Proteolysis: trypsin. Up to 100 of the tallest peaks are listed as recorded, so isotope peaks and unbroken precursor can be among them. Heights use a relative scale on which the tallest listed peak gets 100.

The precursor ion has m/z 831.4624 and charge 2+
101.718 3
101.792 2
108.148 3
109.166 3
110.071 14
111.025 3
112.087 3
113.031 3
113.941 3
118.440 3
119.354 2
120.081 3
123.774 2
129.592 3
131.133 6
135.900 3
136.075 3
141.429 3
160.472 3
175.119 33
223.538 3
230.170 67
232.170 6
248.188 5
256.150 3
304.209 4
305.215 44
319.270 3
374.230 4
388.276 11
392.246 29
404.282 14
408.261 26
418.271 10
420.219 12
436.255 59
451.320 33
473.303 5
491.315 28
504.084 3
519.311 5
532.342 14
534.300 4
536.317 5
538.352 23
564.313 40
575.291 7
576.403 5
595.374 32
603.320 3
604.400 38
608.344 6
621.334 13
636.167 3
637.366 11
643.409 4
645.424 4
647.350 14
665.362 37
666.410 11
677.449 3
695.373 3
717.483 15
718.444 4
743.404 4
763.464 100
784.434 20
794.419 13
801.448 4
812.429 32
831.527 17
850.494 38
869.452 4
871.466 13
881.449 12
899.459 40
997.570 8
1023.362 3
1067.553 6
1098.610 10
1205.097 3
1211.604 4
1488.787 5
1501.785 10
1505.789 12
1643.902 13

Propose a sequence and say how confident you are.
[TMTpro]-MQTFSPAGSK[TMTpro]
Estimated probability: 0.99

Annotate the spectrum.
* 120.081 = Imm-F
* 131.133 = reporter ion
* 305.215 = cleaved tag
* 408.261 = a1
* 436.255 = b1
* 451.320 = y1
* 536.317 = a2
* 538.352 = y2
* 564.313 = b2
* 595.374 = y3
* 637.366 = a3
* 647.350 = b3-H2O
* 665.362 = b3
* 666.410 = y4
* 763.464 = y5
* 784.434 = a4
* 794.419 = b4-H2O
* 812.429 = b4
* 850.494 = y6
* 871.466 = a5
* 881.449 = b5-H2O
* 899.459 = b5
* 997.570 = y7
* 1067.553 = b7
* 1098.610 = y8
* 1211.604 = b9

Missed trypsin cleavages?
Missed sites: 0.

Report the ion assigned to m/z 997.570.
m/z 997.570, ion y7, the last 7 residues (FSPAGSK), charge 1+.